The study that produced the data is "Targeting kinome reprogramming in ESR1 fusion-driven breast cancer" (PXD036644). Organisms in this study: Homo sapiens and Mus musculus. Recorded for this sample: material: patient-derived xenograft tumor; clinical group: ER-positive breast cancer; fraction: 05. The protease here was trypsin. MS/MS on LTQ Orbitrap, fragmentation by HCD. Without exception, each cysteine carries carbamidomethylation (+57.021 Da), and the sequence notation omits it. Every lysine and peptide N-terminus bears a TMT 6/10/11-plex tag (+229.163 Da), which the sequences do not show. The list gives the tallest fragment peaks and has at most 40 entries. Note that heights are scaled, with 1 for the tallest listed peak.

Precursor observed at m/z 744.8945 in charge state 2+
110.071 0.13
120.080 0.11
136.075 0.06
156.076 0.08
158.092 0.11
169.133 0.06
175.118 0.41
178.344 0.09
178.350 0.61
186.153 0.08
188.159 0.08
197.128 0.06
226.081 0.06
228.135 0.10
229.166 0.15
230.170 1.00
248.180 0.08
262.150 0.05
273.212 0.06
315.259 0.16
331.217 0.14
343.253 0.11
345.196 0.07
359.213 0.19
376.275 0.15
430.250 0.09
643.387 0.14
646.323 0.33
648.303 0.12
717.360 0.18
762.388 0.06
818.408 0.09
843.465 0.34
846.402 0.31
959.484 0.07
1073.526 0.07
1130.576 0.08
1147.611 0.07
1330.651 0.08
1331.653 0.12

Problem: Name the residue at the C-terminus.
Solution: Arginine [R].

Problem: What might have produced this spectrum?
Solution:
  EATDAELNQLR | very strong

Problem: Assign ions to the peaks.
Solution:
175.118,y1
643.387,y5
843.465,y7
1130.576,y10
359.213,b1
430.250,b2
646.323,b4
717.360,b5
846.402,b6
959.484,b7
1073.526,b8
158.092,y1-NH3
331.217,a1
818.408,a6
230.170,intact tag

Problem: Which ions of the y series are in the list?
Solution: y1, y5, y7 and y10.

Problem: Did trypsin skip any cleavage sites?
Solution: No missed sites.